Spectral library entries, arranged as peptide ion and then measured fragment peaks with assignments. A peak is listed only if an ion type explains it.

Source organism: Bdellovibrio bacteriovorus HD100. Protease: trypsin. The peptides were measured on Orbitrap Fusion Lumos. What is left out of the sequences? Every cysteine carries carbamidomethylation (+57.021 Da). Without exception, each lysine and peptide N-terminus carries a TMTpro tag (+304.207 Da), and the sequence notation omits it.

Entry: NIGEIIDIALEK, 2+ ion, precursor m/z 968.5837
- 305.2157 | 0.296 intact tag
- 419.2569 | 0.567 b_1
- 451.3188 | 0.805 y_1
- 532.3411 | 0.520 b_2
- 580.3602 | 0.232 y_2
- 589.3593 | 0.196 b_3
- 718.4056 | 0.835 b_4
- 764.4839 | 0.598 y_4
- 831.4843 | 0.642 b_5
- 944.5759 | 0.401 b_6
- 960.0694 | 0.391 prec-NH3 2+
- 992.5942 | 0.252 y_6
- 1059.5983 | 1.000 b_7
- 1105.6785 | 0.365 y_7
- 1172.6840 | 0.475 b_8
- 1243.7200 | 0.464 b_9
Confidence in the match: 99%

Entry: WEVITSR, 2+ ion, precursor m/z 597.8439
- 245.1237 | 0.177 y_2-NH3
- 262.1499 | 0.121 y_2
- 305.2138 | 0.118 intact tag
- 346.1713 | 0.207 y_3-NH3
- 363.1974 | 0.135 y_3
- 459.2552 | 0.071 y_4-NH3
- 463.3001 | 0.111 a_1
- 476.2798 | 0.134 y_4
- 491.2928 | 0.235 b_1
- 575.3500 | 0.554 y_5
- 588.8365 | 0.210 prec-H2O 2+
- 592.3395 | 0.046 a_2
- 620.3354 | 0.713 b_2
- 686.3822 | 0.069 y_6-H2O
- 691.4086 | 0.100 a_3
- 701.3914 | 0.035 b_3-H2O
- 704.3912 | 0.264 y_6
- 719.4037 | 1.000 b_3
- 804.4916 | 0.044 a_4
- 832.4872 | 0.349 b_4
- 933.5403 | 0.119 b_5
Confidence in the match: 99%

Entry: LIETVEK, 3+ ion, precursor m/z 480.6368
- 173.1281 | 0.101 TV-CO internal
- 201.1229 | 0.046 TV internal
- 226.1633 | 0.042 y_1 2+
- 229.1172 | 0.021 VE internal
- 281.6793 | 0.122 y_2-H2O 2+
- 305.2138 | 0.175 intact tag
- 340.2183 | 0.014 y_3 2+
- 390.3025 | 0.138 a_1
- 418.2979 | 0.864 b_1
- 451.3193 | 0.750 y_1
- 503.3879 | 0.046 a_2
- 531.3815 | 0.779 b_2
- 562.3512 | 0.214 y_2-H2O
- 580.3616 | 1.000 y_2
- 632.4287 | 0.074 a_3
- 660.4241 | 0.727 b_3
- 679.4294 | 0.129 y_3
- 733.4763 | 0.057 a_4
- 743.4611 | 0.493 b_4-H2O
- 761.4712 | 0.407 b_4
- 780.4770 | 0.051 y_4
- 842.5288 | 0.029 b_5-H2O
- 860.5436 | 0.022 b_5
Confidence in the match: 95%

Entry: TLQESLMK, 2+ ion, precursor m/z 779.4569
- 305.2138 | 0.326 intact tag
- 406.2638 | 0.224 b_1
- 451.3197 | 1.000 y_1
- 519.3469 | 0.108 b_2
- 582.3590 | 0.206 y_2
- 647.4042 | 0.206 b_3
- 695.4437 | 0.172 y_3
- 770.9575 | 0.155 prec-NH3 2+
- 776.4487 | 0.218 b_4
- 782.4758 | 0.138 y_4
- 863.4843 | 0.184 b_5
- 976.5615 | 0.138 b_6
- 1107.6031 | 0.102 b_7
Confidence in the match: 90%

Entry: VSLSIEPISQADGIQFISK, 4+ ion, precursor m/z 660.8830
- 120.0806 | 0.322 F immonium
- 183.1490 | 0.124 PI-CO internal
- 211.1436 | 0.063 PI internal
- 298.1752 | 0.045 PIS internal
- 376.2895 | 0.056 a_1
- 404.2825 | 0.326 b_1
- 426.2360 | 0.075 PISQ internal
- 451.3188 | 0.373 y_1
- 473.3046 | 0.061 b_2-H2O
- 491.3131 | 0.135 b_2
- 538.3510 | 1.000 y_2
- 604.4011 | 0.170 b_3
- 612.2978 | 0.079 PISQAD internal
- 651.4353 | 0.227 y_3
- 673.4194 | 0.422 b_4-H2O
- 691.4304 | 0.524 b_4
- 786.5050 | 0.104 b_5-H2O
- 798.5041 | 0.198 y_4
- 804.5134 | 0.218 b_5
- 909.5368 | 0.059 y_5-NH3
- 926.5621 | 0.095 y_5
- 933.5542 | 0.546 b_6
- 1143.6941 | 0.053 b_8
Confidence in the match: 99%